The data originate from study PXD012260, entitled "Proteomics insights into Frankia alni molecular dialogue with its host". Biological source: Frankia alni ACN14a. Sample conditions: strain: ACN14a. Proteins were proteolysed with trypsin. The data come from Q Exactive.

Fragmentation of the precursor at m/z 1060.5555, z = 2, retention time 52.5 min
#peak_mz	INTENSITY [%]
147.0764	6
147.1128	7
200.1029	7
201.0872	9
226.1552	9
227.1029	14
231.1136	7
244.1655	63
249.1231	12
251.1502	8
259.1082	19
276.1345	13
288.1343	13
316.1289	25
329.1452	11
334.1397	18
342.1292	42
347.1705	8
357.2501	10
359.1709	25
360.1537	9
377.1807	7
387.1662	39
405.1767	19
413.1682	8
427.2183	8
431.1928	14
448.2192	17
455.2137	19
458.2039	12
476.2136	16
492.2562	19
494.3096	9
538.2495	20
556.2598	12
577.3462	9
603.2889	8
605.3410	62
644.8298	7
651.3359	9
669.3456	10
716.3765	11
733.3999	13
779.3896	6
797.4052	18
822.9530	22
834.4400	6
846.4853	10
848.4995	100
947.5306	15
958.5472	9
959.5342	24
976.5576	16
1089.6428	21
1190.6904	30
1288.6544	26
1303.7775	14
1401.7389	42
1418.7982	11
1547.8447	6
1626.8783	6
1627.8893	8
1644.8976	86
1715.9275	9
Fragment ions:
m/z 147.11: y1
m/z 200.10: internal GAA
m/z 226.16: y2-H2O
m/z 227.10: internal PE
m/z 244.17: y2
m/z 249.12: a2
m/z 251.15: internal LH
m/z 259.11: b2-H2O
m/z 276.13: internal FGA
m/z 316.13: b3-H2O
m/z 334.14: b3
m/z 342.13: internal PED
m/z 347.17: internal FGAA
m/z 357.25: y3
m/z 377.18: a4
m/z 387.17: b4-H2O
m/z 405.18: b4
m/z 413.17: internal APED
m/z 448.22: a5
m/z 455.21: internal PEDL
m/z 458.20: b5-H2O
m/z 476.21: b5
m/z 492.26: internal PSGLH
m/z 494.31: y4
m/z 556.26: internal PEDLT
m/z 605.34: internal PSGLHI
m/z 669.35: internal PEDLTL
m/z 822.95: y15(2+)
m/z 848.50: y8
m/z 958.55: y9-H2O
m/z 959.53: y9-NH3
m/z 976.56: y9
m/z 1089.64: y10
m/z 1190.69: y11
m/z 1303.78: y12
m/z 1418.80: y13
m/z 1547.84: y14
m/z 1626.88: y15-H2O
m/z 1627.89: y15-H2O 13C
m/z 1644.90: y15
m/z 1715.93: y16
Suggested sequence: EFGAAPEDLTLQPSGLHIPK (near certain)
Mods: none; Molecular formula: C96H150N24O30; Monoisotopic mass: 2119.0950 Da; Error: +0.7 ppm; Share of listed intensity explained: 74%; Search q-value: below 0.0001; Protein match: Dihydrodipicolinate reductase N-terminal domain-containing protein (FRAAL4027, Q0RIJ9); Protein positions: 223-242; Organism: Frankia alni; Precursor neutral mass: 2119.096 Da